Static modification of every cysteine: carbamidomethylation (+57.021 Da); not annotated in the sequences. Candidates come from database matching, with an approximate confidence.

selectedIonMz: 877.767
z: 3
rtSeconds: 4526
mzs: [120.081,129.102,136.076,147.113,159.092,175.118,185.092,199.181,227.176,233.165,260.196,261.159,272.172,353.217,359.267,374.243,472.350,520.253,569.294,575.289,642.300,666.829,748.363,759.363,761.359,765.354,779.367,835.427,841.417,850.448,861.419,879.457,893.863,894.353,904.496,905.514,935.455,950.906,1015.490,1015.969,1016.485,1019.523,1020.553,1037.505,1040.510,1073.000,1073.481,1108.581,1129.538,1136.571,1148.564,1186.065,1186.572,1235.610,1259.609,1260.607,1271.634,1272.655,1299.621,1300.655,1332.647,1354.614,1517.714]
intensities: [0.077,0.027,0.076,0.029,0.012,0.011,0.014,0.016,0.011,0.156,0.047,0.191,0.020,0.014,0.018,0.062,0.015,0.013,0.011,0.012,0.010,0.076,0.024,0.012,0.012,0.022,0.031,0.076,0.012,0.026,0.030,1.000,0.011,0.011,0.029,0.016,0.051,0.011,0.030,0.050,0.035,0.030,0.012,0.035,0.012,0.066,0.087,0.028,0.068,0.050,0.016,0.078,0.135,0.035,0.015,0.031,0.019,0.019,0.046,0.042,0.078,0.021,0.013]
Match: no peptide assigned
Neutral mass: 2630.279 Da

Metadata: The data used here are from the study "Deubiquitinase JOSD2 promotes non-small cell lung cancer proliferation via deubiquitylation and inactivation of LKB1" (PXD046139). Origin (species): Homo sapiens. Sample conditions: material: cell lysate affinity pull-down. Peptides were generated by digestion with trypsin. Which instrument and fragmentation? Q Exactive Plus and HCD.